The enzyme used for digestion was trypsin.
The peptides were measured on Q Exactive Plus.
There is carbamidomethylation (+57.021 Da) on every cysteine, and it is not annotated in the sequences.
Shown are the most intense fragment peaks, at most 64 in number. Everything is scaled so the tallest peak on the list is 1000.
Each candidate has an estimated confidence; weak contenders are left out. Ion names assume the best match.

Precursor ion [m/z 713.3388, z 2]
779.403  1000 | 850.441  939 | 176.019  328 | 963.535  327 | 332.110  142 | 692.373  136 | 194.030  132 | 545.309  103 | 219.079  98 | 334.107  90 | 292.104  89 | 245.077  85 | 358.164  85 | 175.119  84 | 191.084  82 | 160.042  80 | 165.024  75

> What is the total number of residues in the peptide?
Residues: 12.

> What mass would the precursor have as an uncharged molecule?
First m/z − 1.00728, then × 2: 1424.663 Da.

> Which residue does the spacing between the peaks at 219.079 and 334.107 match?
Gap of 115.028 observed, consistent with residue mass 115.027 for aspartate (D).

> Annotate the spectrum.
  175.12 y1+ +R
  545.31 y4+ +EQL
  692.37 y5+ +F
  779.40 y6+ +S
  850.44 y7+ +A
  219.08 b2+ +MS
  334.11 b3+ +D
  191.08 a2+
  245.08 int DE
  332.11 int SDE
  358.16 int DEL

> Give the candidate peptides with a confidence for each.
MSDELASFEQLR (99%)